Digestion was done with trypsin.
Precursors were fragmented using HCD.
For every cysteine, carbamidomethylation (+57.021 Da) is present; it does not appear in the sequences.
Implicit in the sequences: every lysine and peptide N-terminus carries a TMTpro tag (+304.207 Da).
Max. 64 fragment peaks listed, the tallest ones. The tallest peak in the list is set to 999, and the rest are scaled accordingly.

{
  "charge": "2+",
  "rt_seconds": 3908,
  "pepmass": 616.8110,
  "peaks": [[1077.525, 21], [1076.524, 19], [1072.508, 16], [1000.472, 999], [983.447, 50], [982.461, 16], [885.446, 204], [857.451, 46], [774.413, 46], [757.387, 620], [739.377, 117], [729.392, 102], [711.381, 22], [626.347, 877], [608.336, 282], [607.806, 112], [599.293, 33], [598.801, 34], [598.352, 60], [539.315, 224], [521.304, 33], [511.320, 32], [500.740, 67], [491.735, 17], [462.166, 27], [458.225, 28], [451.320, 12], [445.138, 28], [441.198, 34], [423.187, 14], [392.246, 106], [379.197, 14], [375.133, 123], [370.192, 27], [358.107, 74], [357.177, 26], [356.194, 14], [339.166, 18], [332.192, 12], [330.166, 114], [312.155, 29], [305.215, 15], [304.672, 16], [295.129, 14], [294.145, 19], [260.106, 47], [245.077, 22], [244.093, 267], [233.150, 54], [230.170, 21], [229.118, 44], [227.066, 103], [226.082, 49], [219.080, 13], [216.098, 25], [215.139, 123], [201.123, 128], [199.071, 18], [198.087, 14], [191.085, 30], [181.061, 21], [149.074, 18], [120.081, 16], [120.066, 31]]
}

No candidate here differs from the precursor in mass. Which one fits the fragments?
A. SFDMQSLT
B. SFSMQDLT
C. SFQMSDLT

Candidate B.

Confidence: very strong
Fragment ions: 120.066 [y1] | 120.081 [imm(F)] | 191.085 [internal SM-CO] | 201.123 [internal DL-CO] | 215.139 [y2-H2O] | 216.098 [internal QD-CO] | 219.080 [internal SM] | 229.118 [internal DL] | 233.150 [y2] | 244.093 [internal QD] | 260.106 [internal MQ] | 305.215 [whole tag] | 330.166 [y3-H2O] | 357.177 [internal QDL] | 375.133 [internal MQD] | 392.246 [b1] | 458.225 [y4-H2O] | 462.166 [internal SMQD] | 511.320 [a2] | 521.304 [b2-H2O] | 539.315 [b2] | 598.352 [a3] | 607.806 [precursor-H2O 2+] | 608.336 [b3-H2O] | 626.347 [b3] | 729.392 [a4] | 739.377 [b4-H2O] | 757.387 [b4] | 857.451 [a5] | 885.446 [b5] | 982.461 [b6-H2O] | 983.447 [b6-NH3] | 1000.472 [b6]